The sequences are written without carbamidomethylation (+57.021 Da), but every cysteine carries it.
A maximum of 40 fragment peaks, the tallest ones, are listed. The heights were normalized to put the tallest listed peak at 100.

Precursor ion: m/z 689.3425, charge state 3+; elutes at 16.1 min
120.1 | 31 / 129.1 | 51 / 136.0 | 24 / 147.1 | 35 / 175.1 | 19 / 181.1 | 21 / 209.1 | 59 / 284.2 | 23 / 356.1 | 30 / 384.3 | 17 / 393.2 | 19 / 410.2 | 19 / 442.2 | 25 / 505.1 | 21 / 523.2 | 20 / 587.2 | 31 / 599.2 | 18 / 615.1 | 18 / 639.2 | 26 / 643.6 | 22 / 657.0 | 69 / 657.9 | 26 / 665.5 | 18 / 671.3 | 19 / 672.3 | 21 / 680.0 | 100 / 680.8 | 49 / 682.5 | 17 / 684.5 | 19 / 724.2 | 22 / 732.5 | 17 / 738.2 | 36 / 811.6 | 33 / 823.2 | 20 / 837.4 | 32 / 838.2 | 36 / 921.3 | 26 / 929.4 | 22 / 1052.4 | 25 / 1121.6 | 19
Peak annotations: y1 at 147.1, y4 at 587.2, y5 at 724.2, y6 at 823.2, y8 at 1052.4, y16(2+) at 929.4, b2 at 209.1, b3 at 356.1, b13(2+) at 672.3, y1-18 at 129.1, b4-17 at 410.2, b6-17 at 639.2, b9-18(2+) at 442.2, a2 at 181.1, imm F at 120.1, imm Y at 136.0
Best match: AHFAQTGTSLTQVHNYYK
Reliability: 90%
Also possible: none in contention
Modified residues: none
Precursor error: +1.9 ppm
Bonds covered: 7 of 17
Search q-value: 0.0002
From protein: SAGA complex subunit Spt7 (Spt7, Q9VX12)
Location: 211-228
Measured neutral mass: 2065.006 Da

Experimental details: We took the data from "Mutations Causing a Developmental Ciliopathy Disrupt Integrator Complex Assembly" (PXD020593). Species listed for the study: Drosophila melanogaster and Homo sapiens. Recorded for this sample: strain: S2. Digestion protease: trypsin. Spectrometer: Orbitrap Fusion. The fragment scans are low resolution (about ±0.5 m/z).